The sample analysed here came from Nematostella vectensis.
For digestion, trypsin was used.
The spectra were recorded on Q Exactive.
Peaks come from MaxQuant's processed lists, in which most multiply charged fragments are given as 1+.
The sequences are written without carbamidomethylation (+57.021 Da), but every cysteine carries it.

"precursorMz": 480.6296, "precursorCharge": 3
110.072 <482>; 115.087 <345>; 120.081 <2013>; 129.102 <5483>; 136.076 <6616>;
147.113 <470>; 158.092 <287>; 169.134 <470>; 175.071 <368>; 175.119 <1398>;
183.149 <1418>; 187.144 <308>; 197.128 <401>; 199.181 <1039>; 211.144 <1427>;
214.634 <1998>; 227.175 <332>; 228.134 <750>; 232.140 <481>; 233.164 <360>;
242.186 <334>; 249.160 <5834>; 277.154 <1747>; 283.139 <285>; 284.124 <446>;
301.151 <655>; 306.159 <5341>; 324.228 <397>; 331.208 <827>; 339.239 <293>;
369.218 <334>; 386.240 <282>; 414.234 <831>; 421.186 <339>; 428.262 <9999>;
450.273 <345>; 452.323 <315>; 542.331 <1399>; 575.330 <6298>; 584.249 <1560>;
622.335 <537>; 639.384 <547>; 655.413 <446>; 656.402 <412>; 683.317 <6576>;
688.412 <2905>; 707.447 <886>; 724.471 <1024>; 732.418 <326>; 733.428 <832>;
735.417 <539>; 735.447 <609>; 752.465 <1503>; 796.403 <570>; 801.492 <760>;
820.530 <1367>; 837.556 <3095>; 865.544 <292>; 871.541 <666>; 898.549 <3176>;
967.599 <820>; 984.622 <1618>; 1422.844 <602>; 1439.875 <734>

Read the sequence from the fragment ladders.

The 3+ precursor at m/z 480.6296 corresponds to a neutral mass of 1438.867 Da.

For the y series, read from the C-terminus and start from water plus a proton (19.018):
y1 175.119: +156.101 = R
y2 232.140: +57.021 = G
y3 331.208: +99.068 = V
y4 428.262: +97.054 = P
y5 575.330: +147.068 = F
y6 688.412: +113.082 = L/I
y7 801.492: +113.080 = L/I
y8 898.549: +97.057 = P
Remaining mass between the last y ion and MH+: 541.33 = a stretch that the mass alone does not identify

The b series is read from the N-terminus and starts from a proton (1.007):
b ion 301.151: +300.144 = a stretch that the mass alone does not identify
b ion 414.234: +113.083 = L/I
b ion 542.331: +128.097 = K
b ion 639.384: +97.053 = P
b ion 752.465: +113.081 = L/I
b ion 865.544: +113.079 = L/I

That gives [300.144 Da]LKPLLFPVGR; these steps do not settle the rest. L stands for leucine or isoleucine, which have the same mass.

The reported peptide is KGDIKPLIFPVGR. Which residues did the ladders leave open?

- KGD: calculated 300.143, observed 300.144
Its calculated mass is 1438.866 Da, and the precursor gives 1438.867.

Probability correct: 0.99
Ions assigned:
120.081	immonium F
158.092	y(1)-NH3+
175.119	y(1)+
214.634	y(4)++
232.140	y(2)+
283.139	b(3)-H2O+
284.124	b(3)-NH3+
301.151	b(3)+
324.228	int PLI
331.208	y(3)+
339.239	int IKP
386.240	a(4)+
414.234	b(4)+
428.262	y(4)+
452.323	int IKPL
542.331	b(5)+
575.330	y(5)+
639.384	b(6)+
688.412	y(6)+
724.471	a(7)+
735.447	b(7)-NH3+
752.465	b(7)+
801.492	y(7)+
837.556	a(8)+
865.544	b(8)+
898.549	y(8)+
1439.875	precursor+